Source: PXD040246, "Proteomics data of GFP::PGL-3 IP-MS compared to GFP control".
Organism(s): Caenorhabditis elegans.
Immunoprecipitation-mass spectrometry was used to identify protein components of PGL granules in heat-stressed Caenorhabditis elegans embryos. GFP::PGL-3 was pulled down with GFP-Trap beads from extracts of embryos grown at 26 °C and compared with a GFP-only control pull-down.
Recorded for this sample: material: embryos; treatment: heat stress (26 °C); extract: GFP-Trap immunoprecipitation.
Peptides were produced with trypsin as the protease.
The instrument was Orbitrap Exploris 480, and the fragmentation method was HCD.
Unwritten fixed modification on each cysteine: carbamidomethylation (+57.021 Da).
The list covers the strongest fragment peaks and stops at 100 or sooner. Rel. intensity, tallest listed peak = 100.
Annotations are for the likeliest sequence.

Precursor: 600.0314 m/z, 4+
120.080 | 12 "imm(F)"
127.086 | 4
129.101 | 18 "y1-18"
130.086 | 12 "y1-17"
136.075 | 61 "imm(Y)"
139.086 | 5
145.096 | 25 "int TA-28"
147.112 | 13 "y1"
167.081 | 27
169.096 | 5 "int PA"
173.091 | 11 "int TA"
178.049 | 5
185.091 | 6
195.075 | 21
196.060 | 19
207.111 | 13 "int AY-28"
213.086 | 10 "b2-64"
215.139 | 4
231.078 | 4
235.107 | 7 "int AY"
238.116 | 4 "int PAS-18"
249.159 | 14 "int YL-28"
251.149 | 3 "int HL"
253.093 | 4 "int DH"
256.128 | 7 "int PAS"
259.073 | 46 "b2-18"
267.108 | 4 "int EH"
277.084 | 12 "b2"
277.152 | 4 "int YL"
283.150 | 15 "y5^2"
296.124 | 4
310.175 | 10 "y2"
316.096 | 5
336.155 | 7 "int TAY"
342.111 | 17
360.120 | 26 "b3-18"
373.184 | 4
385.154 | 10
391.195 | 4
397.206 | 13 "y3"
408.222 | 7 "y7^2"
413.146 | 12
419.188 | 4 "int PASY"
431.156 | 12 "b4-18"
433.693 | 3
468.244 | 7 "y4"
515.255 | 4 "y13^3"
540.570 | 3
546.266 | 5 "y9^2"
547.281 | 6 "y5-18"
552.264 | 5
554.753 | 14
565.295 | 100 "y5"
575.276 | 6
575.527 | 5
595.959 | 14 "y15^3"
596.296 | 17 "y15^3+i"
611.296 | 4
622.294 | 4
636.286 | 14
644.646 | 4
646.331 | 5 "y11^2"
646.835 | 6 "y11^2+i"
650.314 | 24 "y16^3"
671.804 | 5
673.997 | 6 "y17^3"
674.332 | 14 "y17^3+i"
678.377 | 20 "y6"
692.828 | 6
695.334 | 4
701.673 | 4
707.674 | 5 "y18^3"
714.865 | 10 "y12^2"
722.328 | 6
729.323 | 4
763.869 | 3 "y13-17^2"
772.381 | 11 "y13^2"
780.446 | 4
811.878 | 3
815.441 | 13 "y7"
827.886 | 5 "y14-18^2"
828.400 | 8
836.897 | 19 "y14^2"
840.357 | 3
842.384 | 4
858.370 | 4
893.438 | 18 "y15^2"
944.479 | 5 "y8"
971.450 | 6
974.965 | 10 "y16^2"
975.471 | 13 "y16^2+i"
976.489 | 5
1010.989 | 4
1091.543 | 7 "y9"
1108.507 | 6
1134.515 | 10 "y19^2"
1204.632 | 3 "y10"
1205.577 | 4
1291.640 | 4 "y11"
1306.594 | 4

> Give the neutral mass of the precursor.
Neutral mass = 4 × (m/z − 1.00728) = 2396.096 Da.

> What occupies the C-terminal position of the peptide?
The residue is lysine (K).

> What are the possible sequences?
EM[Oxidation]TAYLEDHSIFEHLPASYK - 99%

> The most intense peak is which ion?
The signal at m/z 565.295 is annotated y5: the last 5 residues (PASYK), charge 1+.